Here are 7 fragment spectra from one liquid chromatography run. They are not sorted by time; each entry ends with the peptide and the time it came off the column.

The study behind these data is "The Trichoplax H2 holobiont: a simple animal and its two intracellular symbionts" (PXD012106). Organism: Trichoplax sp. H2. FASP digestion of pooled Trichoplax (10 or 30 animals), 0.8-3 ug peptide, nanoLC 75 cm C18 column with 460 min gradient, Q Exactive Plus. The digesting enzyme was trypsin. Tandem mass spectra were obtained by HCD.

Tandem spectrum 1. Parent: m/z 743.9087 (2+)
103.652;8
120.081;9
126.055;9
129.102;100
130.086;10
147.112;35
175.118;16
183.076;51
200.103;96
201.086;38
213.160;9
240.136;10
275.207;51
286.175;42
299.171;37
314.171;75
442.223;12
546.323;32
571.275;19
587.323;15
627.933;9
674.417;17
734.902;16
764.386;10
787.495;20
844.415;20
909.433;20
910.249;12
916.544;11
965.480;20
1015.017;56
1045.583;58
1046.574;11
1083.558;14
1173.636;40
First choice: (+42.01)-SALQEEIKAAEKK
Conf.: high, 99%
Matched peaks: {"y1-H2O": 129.102, "y1-NH3": 130.086, "y1": 147.112, "b2-H2O": 183.076, "b2": 201.086, "y2": 275.207, "a3": 286.175, "b3": 314.171, "b4": 442.223, "y5": 546.323, "b5": 571.275, "y10++": 587.323, "y6": 674.417, "p-H2O++": 734.902, "y7": 787.495, "y8": 916.544, "y9": 1045.583, "b10": 1083.558, "y10": 1173.636}
Eluted at 362.1 min

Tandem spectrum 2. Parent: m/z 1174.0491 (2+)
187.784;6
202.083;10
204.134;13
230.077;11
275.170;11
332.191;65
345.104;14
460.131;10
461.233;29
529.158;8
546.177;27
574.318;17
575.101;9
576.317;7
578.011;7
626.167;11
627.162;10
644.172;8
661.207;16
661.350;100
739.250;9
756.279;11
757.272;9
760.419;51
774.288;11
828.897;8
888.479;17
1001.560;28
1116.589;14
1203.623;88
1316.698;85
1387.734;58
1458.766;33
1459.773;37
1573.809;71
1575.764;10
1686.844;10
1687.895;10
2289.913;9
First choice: SNDNDDIDAALSDLQVSLEGAGK
Conf.: high, 99%
Matched peaks: {"b2": 202.083, "y2": 204.134, "ND internal": 230.077, "y3": 275.170, "y4": 332.191, "DND internal": 345.104, "DNDD internal": 460.131, "y5": 461.233, "b5-NH3": 529.158, "b5": 546.177, "y6": 574.318, "b6-NH3": 644.172, "b6": 661.207, "y7": 661.350, "b7-H2O": 756.279, "b7-NH3": 757.272, "y8": 760.419, "b7": 774.288, "y9": 888.479, "y10": 1001.560, "y11": 1116.589, "y12": 1203.623, "y13": 1316.698, "y14": 1387.734, "y15": 1458.766, "y15 M+1": 1459.773, "y16": 1573.809}
Eluted at 393.4 min

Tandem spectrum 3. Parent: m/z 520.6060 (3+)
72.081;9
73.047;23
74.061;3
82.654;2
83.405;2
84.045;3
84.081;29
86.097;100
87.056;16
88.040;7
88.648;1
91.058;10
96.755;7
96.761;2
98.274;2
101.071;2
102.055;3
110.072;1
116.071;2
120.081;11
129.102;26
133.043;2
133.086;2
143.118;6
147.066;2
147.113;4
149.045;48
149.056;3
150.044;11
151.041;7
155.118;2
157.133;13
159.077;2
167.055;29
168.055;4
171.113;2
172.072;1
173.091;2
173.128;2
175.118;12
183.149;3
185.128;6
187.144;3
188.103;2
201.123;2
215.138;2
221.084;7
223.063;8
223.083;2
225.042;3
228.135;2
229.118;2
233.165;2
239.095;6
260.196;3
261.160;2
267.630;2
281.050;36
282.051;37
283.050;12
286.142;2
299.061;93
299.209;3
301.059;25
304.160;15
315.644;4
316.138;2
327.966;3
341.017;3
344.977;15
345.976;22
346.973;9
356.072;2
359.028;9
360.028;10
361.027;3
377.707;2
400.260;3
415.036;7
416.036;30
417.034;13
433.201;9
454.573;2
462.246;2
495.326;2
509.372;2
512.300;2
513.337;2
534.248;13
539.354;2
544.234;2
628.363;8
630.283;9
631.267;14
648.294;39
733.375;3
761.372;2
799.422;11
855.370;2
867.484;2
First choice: KVATLDNGLNTEER
Conf.: high, 99%
Matched peaks: {"imm. V": 72.081, "imm. T": 74.061, "imm. E-H2O": 84.045, "imm. K-NH3": 84.081, "imm. L/I": 86.097, "imm. N": 87.056, "imm. D": 88.040, "imm. E": 102.055, "y1": 175.118, "y4++": 267.630, "b3": 299.209, "y2": 304.160, "y5-H2O++": 315.644, "y5-NH3++": 316.138, "b4": 400.260, "y3": 433.201, "b5-H2O": 495.326, "b5": 513.337, "y4": 534.248, "b6": 628.363, "y5-H2O": 630.283, "y5-NH3": 631.267, "y5": 648.294, "y6": 761.372, "b8": 799.422}
Eluted at 326.1 min

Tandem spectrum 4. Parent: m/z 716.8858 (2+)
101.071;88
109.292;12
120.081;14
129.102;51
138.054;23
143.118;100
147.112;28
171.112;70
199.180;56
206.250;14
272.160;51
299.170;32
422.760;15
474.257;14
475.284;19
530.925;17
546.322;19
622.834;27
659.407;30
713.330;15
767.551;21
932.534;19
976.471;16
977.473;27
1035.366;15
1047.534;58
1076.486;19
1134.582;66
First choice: GIQSDSSVLAASGIK
Conf.: high, 99%
Matched peaks: {"imm. Q": 101.071, "y1-H2O": 129.102, "a2": 143.118, "y1": 147.112, "b2": 171.112, "b3": 299.170, "y5": 475.284, "y6": 546.322, "y7": 659.407, "y10": 932.534, "y12": 1134.582}
Eluted at 321.2 min

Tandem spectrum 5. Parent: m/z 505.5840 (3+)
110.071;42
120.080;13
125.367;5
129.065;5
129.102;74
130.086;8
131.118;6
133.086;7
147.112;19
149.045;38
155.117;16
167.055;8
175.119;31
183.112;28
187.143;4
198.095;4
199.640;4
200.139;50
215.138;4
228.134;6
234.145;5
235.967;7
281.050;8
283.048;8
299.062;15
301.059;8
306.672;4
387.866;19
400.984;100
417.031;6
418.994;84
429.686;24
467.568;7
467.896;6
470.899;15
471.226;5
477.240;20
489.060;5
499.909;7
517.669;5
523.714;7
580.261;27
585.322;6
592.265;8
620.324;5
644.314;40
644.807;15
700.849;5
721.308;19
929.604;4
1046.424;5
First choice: NLKLGMHEDSTNR
Conf.: high, 99%
Matched peaks: {"imm. H": 110.071, "y1": 175.119, "a2": 200.139, "b2": 228.134, "y7++": 429.686, "y12+++": 467.568, "y4": 477.240, "p-NH3+++": 499.909, "y9++": 523.714, "y10++": 580.261, "y5": 592.265, "y11++": 644.314, "y12++": 700.849, "y6": 721.308, "y9": 1046.424}
Eluted at 358.9 min

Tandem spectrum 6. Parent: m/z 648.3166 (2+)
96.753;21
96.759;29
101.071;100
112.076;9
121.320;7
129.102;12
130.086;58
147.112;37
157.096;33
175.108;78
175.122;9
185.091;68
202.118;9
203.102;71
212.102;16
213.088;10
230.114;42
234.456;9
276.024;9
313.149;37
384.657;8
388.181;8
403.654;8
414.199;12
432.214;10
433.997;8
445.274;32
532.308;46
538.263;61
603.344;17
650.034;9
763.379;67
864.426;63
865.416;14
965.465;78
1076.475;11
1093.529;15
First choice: TTQTTC(+57.02)ASGQLK
Conf.: high, 99%
Matched peaks: {"imm. Q": 101.071, "y1-H2O": 129.102, "y1-NH3": 130.086, "y1": 147.112, "a2": 175.108, "b2-H2O": 185.091, "TQ-CO internal": 202.118, "b2": 203.102, "TQ-H2O internal": 212.102, "TQ internal": 230.114, "b3-H2O": 313.149, "b4-H2O": 414.199, "b4": 432.214, "y4": 445.274, "y5": 532.308, "y10-H2O++": 538.263, "y6": 603.344, "y7": 763.379, "y8": 864.426, "y9": 965.465, "y10": 1093.529}
Eluted at 186.1 min

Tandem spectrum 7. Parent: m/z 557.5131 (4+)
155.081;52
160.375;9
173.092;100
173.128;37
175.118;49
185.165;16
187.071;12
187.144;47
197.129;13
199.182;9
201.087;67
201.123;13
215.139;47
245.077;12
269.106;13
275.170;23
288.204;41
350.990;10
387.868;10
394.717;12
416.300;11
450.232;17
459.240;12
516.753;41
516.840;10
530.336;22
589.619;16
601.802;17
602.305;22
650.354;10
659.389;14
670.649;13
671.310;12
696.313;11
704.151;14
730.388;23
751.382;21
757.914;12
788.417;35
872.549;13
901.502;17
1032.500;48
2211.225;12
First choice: AEEMHQGLEGIDEEENKLR
Conf.: high, 99%
Matched peaks: {"a2": 173.092, "y1": 175.118, "EG internal": 187.071, "b2": 201.087, "DE internal": 245.077, "MH internal": 269.106, "y2": 288.204, "y6++": 394.717, "y3": 416.300, "y7-H2O++": 450.232, "y7++": 459.240, "y8++": 516.753, "y4": 530.336, "y15+++": 589.619, "y10++": 601.802, "y10++ M+1": 602.305, "y5": 659.389, "y13++": 751.382, "y6": 788.417, "y8": 1032.500}
Eluted at 364.7 min